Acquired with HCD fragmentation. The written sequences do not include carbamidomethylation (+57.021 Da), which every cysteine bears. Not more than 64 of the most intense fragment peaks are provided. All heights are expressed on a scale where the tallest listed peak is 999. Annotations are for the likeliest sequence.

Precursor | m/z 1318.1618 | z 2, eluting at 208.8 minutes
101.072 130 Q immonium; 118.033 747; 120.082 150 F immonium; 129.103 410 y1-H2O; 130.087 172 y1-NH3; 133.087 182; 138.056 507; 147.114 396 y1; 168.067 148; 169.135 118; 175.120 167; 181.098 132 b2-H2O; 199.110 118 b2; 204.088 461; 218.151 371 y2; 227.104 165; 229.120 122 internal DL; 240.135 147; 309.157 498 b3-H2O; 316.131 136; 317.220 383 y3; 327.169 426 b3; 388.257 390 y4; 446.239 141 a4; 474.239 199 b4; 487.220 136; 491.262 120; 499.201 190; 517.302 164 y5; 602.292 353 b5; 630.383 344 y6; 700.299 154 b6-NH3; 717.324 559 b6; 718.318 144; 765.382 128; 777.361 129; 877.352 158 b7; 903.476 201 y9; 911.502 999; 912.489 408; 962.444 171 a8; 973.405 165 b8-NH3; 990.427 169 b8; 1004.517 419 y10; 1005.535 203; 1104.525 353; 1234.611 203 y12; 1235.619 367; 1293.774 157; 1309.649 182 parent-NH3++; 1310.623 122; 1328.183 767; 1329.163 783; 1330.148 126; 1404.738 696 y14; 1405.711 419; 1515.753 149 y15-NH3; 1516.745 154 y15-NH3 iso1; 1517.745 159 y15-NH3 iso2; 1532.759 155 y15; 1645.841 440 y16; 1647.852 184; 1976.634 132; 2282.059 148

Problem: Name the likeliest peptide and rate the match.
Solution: PTQFQDCIIQGLTETGTDLEAVAK - almost certain

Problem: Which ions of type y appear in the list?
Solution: y1, y2, y3, y4, y5, y6, y9, y10, y12, y14, y15 and y16.

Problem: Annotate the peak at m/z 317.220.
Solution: m/z 317.220 is due to y3, that is, the last 3 residues (VAK), charge 1+.

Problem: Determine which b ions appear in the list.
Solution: b2, b3, b4, b5, b6, b7 and b8.